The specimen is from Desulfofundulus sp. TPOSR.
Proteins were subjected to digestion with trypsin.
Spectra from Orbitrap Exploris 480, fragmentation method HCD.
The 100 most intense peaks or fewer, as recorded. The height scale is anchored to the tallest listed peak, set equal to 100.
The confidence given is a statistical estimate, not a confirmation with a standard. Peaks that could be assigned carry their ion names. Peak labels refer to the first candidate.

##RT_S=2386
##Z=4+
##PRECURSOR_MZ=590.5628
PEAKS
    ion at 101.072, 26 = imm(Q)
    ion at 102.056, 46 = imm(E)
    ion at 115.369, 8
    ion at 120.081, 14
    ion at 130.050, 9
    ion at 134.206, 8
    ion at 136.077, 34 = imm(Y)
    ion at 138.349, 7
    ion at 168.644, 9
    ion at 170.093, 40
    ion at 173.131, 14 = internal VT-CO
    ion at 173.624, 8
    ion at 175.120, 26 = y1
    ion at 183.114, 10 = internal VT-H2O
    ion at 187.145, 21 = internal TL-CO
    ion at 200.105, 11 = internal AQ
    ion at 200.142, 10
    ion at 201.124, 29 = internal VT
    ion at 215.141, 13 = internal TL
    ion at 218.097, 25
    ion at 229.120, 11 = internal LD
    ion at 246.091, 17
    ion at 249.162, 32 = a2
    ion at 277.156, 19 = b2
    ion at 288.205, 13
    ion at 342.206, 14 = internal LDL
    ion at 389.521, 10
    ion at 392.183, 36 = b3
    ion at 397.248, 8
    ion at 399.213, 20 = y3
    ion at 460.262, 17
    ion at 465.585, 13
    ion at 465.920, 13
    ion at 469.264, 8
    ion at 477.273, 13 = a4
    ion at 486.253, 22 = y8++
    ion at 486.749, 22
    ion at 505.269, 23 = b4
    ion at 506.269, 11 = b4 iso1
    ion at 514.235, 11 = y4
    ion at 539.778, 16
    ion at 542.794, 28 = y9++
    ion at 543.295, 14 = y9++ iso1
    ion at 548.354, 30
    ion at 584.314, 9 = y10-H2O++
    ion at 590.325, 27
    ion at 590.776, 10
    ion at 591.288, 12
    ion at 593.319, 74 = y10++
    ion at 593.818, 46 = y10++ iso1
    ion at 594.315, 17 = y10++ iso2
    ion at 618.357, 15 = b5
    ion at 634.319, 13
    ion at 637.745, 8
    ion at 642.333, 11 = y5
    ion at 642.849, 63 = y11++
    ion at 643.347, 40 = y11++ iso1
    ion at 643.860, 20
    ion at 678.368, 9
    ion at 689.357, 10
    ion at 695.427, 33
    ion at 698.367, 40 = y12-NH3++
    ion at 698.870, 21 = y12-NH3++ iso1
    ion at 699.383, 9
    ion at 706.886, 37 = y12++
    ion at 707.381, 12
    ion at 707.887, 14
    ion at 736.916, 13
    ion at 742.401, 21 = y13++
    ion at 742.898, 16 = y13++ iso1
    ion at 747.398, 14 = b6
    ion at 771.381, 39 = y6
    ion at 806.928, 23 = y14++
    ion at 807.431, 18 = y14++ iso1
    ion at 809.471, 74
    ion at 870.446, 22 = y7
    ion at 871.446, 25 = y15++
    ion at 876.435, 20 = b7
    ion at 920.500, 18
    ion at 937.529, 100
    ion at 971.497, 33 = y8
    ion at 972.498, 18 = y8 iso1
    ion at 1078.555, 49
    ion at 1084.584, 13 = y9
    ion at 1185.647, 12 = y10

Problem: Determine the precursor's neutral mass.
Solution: Evaluating 4 × (m/z − 1.00728) gives 2358.222 Da.

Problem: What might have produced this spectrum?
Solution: YLDLIEEAQVTLTVEKDSHR (prob. 99%)

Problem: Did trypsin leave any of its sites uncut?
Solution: 1 found, after K16.